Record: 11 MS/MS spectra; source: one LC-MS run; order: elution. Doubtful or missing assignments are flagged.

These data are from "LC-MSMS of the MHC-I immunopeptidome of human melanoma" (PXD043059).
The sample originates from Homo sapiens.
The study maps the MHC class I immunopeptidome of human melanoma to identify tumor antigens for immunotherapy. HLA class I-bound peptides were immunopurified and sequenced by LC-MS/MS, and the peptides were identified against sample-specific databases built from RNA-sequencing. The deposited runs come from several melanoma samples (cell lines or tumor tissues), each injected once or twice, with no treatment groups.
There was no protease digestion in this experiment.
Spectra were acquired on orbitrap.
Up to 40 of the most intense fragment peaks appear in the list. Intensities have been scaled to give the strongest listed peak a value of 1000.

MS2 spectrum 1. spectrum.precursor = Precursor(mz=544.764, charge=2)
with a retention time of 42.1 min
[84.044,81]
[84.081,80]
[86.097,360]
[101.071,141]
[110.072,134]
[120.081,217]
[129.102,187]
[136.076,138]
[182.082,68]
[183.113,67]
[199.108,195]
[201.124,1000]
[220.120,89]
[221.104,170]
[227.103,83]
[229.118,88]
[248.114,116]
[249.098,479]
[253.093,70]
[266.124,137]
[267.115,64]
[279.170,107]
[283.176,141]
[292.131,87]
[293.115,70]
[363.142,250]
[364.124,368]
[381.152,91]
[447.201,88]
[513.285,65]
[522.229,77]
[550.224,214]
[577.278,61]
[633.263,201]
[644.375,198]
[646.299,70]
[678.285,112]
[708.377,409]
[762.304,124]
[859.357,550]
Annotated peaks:
* 279.170 = y2
* 708.377 = y6
* 266.124 = b2
* 381.152 = b3
* 644.375 = y6-CH4SO
* 248.114 = b2-H2O
* 249.098 = b2-NH3
* 363.142 = b3-H2O
* 364.124 = b3-NH3
* 646.299 = b6-NH3
* 101.071 = a1
* 283.176 = int. PGK
* 577.278 = int. PGKM[+15.9949]F
* 84.044 = immonium Q-NH3
* 84.081 = immonium K-NH3
* 86.097 = immonium L/I
* 110.072 = immonium H
* 120.081 = immonium F
ID: QHDPGKM[+15.9949]FI - probable, 90%
Molecular formula: C48H73N13O14S | Monoisotopic mass: 1087.5121 Da | Intensity explained: 47% | Bond coverage: 3 of 8

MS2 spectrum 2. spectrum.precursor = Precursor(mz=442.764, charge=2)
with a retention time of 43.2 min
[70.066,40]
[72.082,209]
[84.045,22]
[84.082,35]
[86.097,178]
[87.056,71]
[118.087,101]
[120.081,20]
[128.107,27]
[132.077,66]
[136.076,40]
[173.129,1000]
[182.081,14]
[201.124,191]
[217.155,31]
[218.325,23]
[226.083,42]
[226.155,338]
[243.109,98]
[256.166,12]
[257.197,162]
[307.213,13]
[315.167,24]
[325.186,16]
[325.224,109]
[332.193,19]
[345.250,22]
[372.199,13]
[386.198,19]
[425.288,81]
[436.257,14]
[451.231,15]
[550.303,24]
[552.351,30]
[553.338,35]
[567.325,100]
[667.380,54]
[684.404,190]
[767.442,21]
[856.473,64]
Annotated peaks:
* 118.087 = y1
* 217.155 = y2
* 345.250 = y3
* 684.404 = y6
* 201.124 = b2
* 315.167 = b3
* 767.442 = b7
* 553.338 = y5-NH3
* 667.380 = y6-NH3
* 173.129 = a2
* 226.155 = int. PK
* 243.109 = int. NQ
* 325.224 = int. PKV
* 70.066 = immonium P
* 72.082 = immonium V
* 84.045 = immonium Q-NH3
* 84.082 = immonium K-NH3
* 86.097 = immonium L/I
* 87.056 = immonium N
ID: SINQPKVV - probable, 85%
Molecular formula: C39H69N11O12 | Monoisotopic mass: 883.5127 Da | Intensity explained: 77% | Bond coverage: 5 of 7

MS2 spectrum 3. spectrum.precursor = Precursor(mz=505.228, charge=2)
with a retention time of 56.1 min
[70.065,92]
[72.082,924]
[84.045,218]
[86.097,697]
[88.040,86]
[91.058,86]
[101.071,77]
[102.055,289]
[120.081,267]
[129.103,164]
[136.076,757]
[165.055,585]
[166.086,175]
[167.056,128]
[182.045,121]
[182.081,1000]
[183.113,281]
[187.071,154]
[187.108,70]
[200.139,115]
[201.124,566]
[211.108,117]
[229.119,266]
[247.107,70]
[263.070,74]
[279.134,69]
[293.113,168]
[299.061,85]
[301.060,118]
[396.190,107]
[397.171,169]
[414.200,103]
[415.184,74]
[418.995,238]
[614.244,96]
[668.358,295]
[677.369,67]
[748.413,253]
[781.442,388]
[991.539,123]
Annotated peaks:
* 182.081 = y1
* 187.071 = b2
* 293.113 = y2-H2O
* 102.055 = a1
* 414.200 = int. GEVQ
* 72.082 = immonium V
* 84.045 = immonium E-H2O
* 101.071 = immonium Q
* 136.076 = immonium Y
ID: EGVGEVQEY - outside chance, 25% or TPSENSDLF - outside chance, 10%

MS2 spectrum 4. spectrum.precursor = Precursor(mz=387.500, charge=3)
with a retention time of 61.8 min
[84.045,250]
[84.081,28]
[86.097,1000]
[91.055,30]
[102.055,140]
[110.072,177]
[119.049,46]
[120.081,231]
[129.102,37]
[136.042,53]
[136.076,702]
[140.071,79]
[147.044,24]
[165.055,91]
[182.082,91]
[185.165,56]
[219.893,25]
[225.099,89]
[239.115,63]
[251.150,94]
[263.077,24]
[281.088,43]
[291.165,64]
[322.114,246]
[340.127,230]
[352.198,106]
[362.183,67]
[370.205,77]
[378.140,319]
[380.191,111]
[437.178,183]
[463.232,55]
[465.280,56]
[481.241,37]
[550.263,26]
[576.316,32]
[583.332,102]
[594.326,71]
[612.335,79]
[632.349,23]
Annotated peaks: -
ID: no peptide assigned

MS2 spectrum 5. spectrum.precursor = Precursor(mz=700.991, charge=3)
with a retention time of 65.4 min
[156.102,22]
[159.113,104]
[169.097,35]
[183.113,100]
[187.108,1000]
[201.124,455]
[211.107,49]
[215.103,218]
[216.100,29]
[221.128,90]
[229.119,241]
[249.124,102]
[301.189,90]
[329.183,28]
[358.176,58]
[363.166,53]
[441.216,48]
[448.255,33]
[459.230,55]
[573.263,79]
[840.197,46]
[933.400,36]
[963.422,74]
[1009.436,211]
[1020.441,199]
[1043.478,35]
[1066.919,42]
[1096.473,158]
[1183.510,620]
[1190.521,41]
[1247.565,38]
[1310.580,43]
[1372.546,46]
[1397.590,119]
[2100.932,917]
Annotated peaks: -
ID: none found

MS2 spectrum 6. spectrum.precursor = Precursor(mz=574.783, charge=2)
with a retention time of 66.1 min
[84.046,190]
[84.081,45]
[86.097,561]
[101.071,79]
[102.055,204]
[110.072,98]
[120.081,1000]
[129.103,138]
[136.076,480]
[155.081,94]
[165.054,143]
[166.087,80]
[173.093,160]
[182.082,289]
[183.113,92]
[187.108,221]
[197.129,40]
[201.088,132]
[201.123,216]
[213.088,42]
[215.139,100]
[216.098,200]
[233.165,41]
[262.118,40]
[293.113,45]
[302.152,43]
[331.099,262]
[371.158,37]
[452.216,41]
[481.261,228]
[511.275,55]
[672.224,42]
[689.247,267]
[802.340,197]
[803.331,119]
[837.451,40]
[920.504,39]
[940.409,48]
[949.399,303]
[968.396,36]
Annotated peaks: -
ID: unassigned

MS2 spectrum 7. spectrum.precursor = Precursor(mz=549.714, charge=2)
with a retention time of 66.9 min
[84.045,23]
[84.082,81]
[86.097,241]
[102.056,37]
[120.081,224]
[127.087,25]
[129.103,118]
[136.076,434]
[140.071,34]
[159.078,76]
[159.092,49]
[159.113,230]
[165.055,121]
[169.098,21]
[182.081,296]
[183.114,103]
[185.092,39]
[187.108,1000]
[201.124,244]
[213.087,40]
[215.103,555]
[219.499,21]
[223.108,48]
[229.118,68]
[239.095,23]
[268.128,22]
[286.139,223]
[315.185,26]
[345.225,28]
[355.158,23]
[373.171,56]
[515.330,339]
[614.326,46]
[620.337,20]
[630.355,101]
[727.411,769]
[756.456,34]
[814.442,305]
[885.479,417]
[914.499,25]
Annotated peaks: -
ID: unassigned

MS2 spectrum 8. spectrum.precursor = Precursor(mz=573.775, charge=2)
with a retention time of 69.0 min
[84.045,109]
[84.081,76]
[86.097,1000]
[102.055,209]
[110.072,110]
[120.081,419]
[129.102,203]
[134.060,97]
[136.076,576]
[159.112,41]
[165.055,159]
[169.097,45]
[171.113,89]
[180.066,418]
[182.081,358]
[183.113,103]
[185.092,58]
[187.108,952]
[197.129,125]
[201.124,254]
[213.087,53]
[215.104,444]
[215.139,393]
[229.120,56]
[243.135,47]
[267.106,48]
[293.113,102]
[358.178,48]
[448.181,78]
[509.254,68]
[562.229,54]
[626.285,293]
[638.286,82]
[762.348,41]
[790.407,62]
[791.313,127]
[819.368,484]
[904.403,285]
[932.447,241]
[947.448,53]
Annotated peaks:
* 182.081 = y1
* 448.181 = y3
* 562.229 = y4
* 762.348 = y6
* 819.368 = y7
* 932.447 = y8
* 215.104 = b2
* 293.113 = y2-H2O
* 947.448 = b9-H2O
* 187.108 = a2
* 171.113 = int. LG
* 183.113 = int. SL-H2O
* 201.124 = int. SL
* 84.045 = immonium E-H2O
* 86.097 = immonium L/I
* 102.055 = immonium E
* 110.072 = immonium H
* 136.076 = immonium Y
ID: DVLGSLNHEY - secure, 98%
Molecular formula: C50H75N13O18 | Monoisotopic mass: 1145.5353 Da | Intensity explained: 62% | Bond coverage: 6 of 9

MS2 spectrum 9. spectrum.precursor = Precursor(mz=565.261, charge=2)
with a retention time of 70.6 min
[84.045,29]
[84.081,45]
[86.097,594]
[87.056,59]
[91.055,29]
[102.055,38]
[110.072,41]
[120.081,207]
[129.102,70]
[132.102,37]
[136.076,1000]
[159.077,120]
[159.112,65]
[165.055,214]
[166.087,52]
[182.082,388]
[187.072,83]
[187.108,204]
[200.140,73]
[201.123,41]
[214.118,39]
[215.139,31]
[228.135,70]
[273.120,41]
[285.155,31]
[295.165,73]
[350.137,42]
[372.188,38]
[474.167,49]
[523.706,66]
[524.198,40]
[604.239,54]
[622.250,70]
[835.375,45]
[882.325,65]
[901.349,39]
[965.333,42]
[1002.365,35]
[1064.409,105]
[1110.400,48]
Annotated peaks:
* 182.082 = y1
* 295.165 = y2
* 187.072 = b2
* 350.137 = b3
* 622.250 = b7
* 604.239 = b7-H2O
* 159.077 = a2
* 200.140 = int. NL-CO
* 214.118 = int. VN
* 228.135 = int. NL
* 273.120 = int. SGGA
* 285.155 = int. AVN
* 86.097 = immonium L/I
* 87.056 = immonium N
* 136.076 = immonium Y
ID: DAYSGGAVNLY - probable, 85%
Molecular formula: C50H72N12O18 | Monoisotopic mass: 1128.5088 Da | Intensity explained: 62% | Bond coverage: 5 of 10

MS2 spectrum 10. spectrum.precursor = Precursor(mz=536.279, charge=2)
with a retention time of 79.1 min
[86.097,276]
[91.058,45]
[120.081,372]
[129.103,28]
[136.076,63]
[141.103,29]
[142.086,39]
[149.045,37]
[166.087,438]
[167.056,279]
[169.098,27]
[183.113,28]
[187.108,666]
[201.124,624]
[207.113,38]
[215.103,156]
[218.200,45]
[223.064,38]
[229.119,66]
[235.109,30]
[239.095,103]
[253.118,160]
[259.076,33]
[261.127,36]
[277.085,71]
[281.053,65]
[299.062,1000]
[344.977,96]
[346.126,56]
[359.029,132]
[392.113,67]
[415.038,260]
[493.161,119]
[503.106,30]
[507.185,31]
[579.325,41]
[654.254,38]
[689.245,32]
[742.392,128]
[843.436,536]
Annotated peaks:
* 166.087 = y1
* 253.118 = y2
* 579.325 = y5
* 742.392 = y6
* 843.436 = y7
* 229.119 = b2
* 235.109 = y2-H2O
* 201.124 = a2
* 86.097 = immonium L/I
* 120.081 = immonium F
* 136.076 = immonium Y
ID: DITYRIGSF - probable, 90%
Molecular formula: C49H74N12O15 | Monoisotopic mass: 1070.5397 Da | Intensity explained: 43% | Bond coverage: 5 of 8

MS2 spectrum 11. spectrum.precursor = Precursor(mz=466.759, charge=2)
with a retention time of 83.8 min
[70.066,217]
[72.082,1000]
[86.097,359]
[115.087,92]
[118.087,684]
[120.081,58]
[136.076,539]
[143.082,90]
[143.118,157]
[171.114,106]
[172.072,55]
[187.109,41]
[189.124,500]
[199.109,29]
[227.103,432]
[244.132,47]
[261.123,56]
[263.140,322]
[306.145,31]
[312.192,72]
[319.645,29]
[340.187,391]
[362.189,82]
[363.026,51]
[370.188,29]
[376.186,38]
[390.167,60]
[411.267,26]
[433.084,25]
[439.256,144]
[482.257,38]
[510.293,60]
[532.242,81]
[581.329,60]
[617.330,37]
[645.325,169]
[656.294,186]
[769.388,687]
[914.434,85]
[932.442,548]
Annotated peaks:
* 118.087 = y1
* 189.124 = y2
* 143.082 = b2
* 306.145 = b3
* 532.242 = b5
* 645.325 = b6
* 171.114 = y2-H2O
* 115.087 = a2
* 617.330 = a6
* 199.109 = int. PE-CO
* 227.103 = int. PE
* 261.123 = int. YP
* 340.187 = int. PEI
* 390.167 = int. YPE
* 439.256 = int. PEIV
* 510.293 = int. PEIVA
* 70.066 = immonium P
* 72.082 = immonium V
* 86.097 = immonium L/I
* 136.076 = immonium Y
ID: AAYPEIVAV - probable, 95%
Molecular formula: C44H69N9O13 | Monoisotopic mass: 931.5015 Da | Intensity explained: 66% | Bond coverage: 6 of 8